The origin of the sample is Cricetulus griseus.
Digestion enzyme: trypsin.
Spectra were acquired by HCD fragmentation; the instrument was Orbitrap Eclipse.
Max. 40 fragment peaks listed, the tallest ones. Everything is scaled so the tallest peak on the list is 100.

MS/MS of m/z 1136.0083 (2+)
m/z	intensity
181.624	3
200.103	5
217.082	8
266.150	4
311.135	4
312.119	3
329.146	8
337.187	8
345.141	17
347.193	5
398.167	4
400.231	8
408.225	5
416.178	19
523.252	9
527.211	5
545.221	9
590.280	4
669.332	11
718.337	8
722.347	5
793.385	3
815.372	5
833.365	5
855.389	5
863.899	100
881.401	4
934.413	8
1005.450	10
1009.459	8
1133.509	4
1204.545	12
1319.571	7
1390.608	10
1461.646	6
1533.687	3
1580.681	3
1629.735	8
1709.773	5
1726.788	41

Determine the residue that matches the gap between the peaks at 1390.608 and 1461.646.
A gap of 71.038 fits alanine (A), residue mass 71.037.

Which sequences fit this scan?
SEQAEPPAAADAQATDQNEAEK, very strong, 99%

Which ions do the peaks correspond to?
y17(2+) (863.899) | y17 (1726.788) | b4 (416.178) | b3 (345.141) | y11 (1204.545) | y13 (1390.608) | y9 (1005.450) | b5 (545.221) | internal-PPAAAD (523.252) | y8 (934.413) | y16 (1629.735) | internal-PPAA (337.187) | y6 (718.337) | b2 (217.082) | internal-EQA (329.146) | y12 (1319.571) | y14 (1461.646) | y17-NH3(2+) (855.389) | b5-H2O (527.211) | y3 (347.193) | y7 (833.365) | internal-QA (200.103) | y16(2+) (815.372) | y17-NH3 (1709.773) | internal-PPAAA (408.225) | internal-PPA (266.150) | b4-H2O (398.167) | y10 (1133.509) | internal-EQA-H2O (311.135) | b9 (881.401) | y5 (590.280)

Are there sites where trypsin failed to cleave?
No site was missed.